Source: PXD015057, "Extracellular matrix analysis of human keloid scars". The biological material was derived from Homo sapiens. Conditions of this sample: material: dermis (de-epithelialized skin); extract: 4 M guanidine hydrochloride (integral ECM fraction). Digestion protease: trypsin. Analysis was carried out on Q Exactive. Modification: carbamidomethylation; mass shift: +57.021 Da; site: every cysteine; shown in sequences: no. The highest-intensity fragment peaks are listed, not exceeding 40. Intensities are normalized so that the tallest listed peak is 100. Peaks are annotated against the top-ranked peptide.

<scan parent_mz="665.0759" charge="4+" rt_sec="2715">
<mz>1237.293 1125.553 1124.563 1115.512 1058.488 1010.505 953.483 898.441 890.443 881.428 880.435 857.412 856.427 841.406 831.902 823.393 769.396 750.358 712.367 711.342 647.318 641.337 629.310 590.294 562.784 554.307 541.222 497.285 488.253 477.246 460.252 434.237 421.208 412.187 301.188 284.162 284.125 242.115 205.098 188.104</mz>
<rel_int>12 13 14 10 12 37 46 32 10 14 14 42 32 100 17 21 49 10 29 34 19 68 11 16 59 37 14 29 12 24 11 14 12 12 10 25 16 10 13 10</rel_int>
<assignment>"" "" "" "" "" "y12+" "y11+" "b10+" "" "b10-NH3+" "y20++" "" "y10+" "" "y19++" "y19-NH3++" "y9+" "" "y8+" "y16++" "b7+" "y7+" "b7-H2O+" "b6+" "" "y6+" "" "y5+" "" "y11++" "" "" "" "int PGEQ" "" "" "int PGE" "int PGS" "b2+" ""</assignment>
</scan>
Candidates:
* GFSGLQGPPGPPGSPGEQGPSGASGPAGPR - confident
Chemical formula: C114H173N35O39
Monoisotopic mass: 2656.2630 Da
Precursor error: +4.3 ppm
Share of listed intensity explained: 60%
Cleavages seen: 14 of 29
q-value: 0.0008
Protein match: Collagen alpha-1(I) chain (COL1A1, P02452)
Protein positions: 1112-1141